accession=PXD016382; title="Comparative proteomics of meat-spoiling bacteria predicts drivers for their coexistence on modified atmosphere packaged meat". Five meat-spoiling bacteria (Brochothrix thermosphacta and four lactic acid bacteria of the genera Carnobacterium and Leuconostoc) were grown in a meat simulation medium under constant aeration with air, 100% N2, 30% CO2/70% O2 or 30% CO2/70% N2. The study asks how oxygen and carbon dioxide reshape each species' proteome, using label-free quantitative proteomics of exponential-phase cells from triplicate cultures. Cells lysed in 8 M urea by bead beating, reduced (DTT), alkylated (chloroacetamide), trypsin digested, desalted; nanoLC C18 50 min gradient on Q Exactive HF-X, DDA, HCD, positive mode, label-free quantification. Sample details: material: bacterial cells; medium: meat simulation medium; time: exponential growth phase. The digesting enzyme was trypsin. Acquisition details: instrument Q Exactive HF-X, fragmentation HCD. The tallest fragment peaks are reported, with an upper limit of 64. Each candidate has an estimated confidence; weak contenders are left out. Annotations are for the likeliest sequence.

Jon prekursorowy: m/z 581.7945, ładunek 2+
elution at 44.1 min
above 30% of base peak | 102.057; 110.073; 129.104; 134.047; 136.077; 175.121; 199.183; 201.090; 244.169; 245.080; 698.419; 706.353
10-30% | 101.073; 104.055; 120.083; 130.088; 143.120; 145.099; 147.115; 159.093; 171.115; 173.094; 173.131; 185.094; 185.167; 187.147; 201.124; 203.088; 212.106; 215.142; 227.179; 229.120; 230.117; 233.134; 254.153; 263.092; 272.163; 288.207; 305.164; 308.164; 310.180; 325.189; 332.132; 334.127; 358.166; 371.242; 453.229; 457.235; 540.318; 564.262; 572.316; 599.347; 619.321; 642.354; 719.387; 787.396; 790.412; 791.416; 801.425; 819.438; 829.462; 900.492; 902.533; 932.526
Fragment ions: {"y1": 134.047, "y2": 263.092, "y3": 334.127, "b5": 599.347, "b6": 698.419, "b7": 829.462, "b8": 900.492, "y2-H2O": 245.080, "MAE internal": 332.132, "DLE internal": 358.166, "DLEV internal": 457.235, "imm. E": 102.057, "imm. M": 104.055}
Candidate peptides:
- LKDLEVMAED	confident
Modified residues: none
Chemical formula: C49H83N11O19S
Precursor error: +13.5 ppm
Cleavages seen: 5 of 9
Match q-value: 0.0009
Observed mass: 1161.574 Da
Specificity: one end was not made by the enzyme